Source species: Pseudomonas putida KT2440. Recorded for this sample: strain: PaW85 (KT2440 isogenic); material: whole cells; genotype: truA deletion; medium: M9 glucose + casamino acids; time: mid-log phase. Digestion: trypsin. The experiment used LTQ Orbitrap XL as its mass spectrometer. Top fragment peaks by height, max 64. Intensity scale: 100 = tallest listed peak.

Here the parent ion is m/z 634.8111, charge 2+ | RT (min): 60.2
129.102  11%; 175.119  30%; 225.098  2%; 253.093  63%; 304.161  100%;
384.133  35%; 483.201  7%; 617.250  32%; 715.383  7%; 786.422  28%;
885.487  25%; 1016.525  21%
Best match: DHMVAQIANNR
Est. probability: 99%
Modified residues: none | Mass error: -1.2 ppm | Intensity explained: 60% | Backbone bonds with an ion: 5 of 10 | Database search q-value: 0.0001 | From protein: Transcriptional regulator, GntR family (PP_1697, Q88M77) | Position in protein: 18-28 | Residues whose order the peaks leave open: D1-H2, Q6-N10
Assigned peaks: 175.119 = y1, 225.098 = a2, 253.093 = b2, 384.133 = b3, 483.201 = b4, 715.383 = y6, 786.422 = y7, 885.487 = y8, 1016.525 = y9